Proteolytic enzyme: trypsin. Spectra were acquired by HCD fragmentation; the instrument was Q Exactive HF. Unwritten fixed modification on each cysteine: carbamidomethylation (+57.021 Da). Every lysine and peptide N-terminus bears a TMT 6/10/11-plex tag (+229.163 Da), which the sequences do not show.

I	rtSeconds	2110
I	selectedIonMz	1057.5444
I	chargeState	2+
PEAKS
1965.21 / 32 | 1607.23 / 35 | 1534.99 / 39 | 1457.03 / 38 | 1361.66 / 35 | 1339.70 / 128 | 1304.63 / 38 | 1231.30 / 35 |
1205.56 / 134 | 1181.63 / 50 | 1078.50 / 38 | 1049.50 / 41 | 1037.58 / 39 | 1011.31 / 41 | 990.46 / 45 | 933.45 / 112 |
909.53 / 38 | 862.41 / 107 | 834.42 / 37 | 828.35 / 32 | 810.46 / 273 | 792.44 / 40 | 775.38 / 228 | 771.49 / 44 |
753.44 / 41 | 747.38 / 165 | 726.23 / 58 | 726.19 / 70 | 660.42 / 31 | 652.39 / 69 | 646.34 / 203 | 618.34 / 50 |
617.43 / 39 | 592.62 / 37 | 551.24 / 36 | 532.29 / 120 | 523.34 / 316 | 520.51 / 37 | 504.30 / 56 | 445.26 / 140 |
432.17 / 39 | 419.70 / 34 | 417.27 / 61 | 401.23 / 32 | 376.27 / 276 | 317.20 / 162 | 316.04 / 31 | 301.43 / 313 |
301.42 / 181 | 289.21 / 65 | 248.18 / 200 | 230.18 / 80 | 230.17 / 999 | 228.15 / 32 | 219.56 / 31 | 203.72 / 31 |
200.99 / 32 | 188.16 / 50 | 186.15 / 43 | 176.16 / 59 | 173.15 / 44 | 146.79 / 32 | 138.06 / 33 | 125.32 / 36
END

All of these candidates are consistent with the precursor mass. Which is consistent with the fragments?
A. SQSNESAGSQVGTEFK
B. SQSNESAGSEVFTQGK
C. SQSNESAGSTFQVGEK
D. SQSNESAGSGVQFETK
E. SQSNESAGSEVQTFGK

Final answer: A, SQSNESAGSQVGTEFK. Totals of matched b and y ions: 20 for A, 12 for B, 12 for C, 14 for D and 12 for E.

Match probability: 99%
Annotated peaks:
230.17 whole tag
289.21 a(1)
317.20 b(1)
376.27 y(1)
417.27 a(2)
445.26 b(2)
504.30 a(3)
523.34 y(2)
532.29 b(3)
618.34 a(4)
646.34 b(4)
652.39 y(3)
747.38 a(5)
753.44 y(4)
775.38 b(5)
792.44 y(5)-H2O
810.46 y(5)
834.42 a(6)
862.41 b(6)
909.53 y(6)
933.45 b(7)
990.46 b(8)
1037.58 y(7)
1181.63 y(9)
1205.56 b(10)
1304.63 b(11)
1339.70 y(11)
1361.66 b(12)